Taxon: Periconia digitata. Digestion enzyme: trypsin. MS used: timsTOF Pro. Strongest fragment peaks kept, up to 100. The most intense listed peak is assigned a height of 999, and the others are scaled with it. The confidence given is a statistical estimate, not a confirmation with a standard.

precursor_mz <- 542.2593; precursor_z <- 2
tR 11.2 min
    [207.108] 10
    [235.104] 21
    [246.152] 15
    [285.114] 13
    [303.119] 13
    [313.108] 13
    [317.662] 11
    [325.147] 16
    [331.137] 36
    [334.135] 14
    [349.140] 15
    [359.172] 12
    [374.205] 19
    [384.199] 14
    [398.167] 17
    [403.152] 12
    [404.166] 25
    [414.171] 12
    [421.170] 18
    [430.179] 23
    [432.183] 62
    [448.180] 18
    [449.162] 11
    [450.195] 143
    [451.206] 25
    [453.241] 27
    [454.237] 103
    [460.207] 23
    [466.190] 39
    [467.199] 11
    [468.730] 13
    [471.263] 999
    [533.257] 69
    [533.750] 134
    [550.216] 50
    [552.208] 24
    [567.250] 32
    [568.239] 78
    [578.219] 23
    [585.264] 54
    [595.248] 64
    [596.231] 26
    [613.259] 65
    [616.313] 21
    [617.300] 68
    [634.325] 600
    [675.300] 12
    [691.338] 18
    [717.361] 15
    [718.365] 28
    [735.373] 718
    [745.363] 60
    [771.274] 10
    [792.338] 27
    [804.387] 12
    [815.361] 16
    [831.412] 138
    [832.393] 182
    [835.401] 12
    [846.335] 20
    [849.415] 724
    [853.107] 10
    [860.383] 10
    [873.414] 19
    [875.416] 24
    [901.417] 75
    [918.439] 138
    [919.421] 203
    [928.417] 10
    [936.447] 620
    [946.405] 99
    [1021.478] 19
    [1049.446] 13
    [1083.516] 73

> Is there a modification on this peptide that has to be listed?
No, there is none to report.

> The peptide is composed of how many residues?
It contains 9 residues.

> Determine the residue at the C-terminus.
Arginine, R.

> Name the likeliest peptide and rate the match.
{"FSNTYPQAR": 0.99}

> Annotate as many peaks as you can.
- a2, 207.108
- b2, 235.104
- y2, 246.152
- y5^2+, 317.662
- b3-18, 331.137
- b4-18, 432.183
- b4, 450.195
- y4-17, 454.237
- internal SNTY, 466.190
- y8^2+, 468.730
- y4, 471.263
- precursor-18^2+, 533.257
- precursor-17^2+, 533.750
- a5, 585.264
- b5-18, 595.248
- b5-17, 596.231
- b5, 613.259
- y5-17, 617.300
- y5, 634.325
- y6-18, 717.361
- y6, 735.373
- y7-18, 831.412
- y7-17, 832.393
- y7, 849.415
- y8-18, 918.439
- y8-17, 919.421
- y8, 936.447
- precursor, 1083.516